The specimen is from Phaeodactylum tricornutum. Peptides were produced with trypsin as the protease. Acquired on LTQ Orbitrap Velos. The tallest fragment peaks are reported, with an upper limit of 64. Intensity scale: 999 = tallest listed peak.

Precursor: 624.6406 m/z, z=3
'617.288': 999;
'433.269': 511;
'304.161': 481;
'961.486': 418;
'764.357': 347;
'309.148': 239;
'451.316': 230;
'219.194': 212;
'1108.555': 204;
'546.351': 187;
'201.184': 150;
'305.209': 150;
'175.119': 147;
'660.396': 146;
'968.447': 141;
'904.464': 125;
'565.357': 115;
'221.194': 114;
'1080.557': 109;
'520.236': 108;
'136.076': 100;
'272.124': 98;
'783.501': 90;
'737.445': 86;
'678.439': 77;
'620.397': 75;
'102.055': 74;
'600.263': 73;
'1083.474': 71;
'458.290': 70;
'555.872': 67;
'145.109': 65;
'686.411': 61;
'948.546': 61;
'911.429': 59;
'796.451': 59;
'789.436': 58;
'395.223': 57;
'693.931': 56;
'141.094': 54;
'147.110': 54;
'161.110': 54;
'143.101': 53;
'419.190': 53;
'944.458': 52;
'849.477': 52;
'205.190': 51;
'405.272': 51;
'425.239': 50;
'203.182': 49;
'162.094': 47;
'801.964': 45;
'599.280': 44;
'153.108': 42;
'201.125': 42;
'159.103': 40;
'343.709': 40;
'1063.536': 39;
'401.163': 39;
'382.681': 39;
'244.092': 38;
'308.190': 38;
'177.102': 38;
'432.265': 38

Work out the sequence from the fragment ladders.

The 3+ precursor ion, m/z 624.6406, has neutral mass 1870.900 Da.

The y ladder begins at 19.018 (water plus a proton) and is read from the C-terminus:
y1 175.119: +156.101 = R
y2 304.161: +129.042 = E
y3 419.190: +115.029 = D
y4 520.236: +101.046 = T
y5 617.288: +97.052 = P
y6 764.357: +147.069 = F
y7 911.429: +147.072 = F
y8 968.447: +57.018 = G
y9 1083.474: +115.027 = D
From the last y ion to the whole peptide (MH+): 788.43 = a stretch that the mass alone does not identify

b ladder, read from the N-terminal end, beginning with a proton (1.007):
b1 433.269: +432.262 = Q with the terminal +304.21
b2 546.351: +113.082 = L/I
b3 660.396: +114.045 = N
b4 789.436: +129.040 = E
b5 904.464: +115.028 = D
b6 961.486: +57.022 = G
b7 1108.555: +147.069 = F

The sequence assigned to this spectrum is [iTRAQ8plex]-QLNEDGFFPTDER, and its computed mass is 1870.900 Da. The steps do not tell L from I, so the letters chosen there are not shown by the ladders.

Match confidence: 0.99
Annotation:
- 175.119: y1
- 304.161: y2
- 419.190: y3
- 520.236: y4
- 617.288: y5
- 309.148: y5^2
- 764.357: y6
- 382.681: y6^2
- 911.429: y7
- 968.447: y8
- 1083.474: y9
- 433.269: b1
- 546.351: b2
- 660.396: b3
- 789.436: b4
- 904.464: b5
- 961.486: b6
- 1108.555: b7
- 599.280: y5-H2O
- 600.263: y5-NH3
- 944.458: b6-NH3
- 405.272: a1
- 1080.557: a7
- 244.092: int NE
- 102.055: imm(E)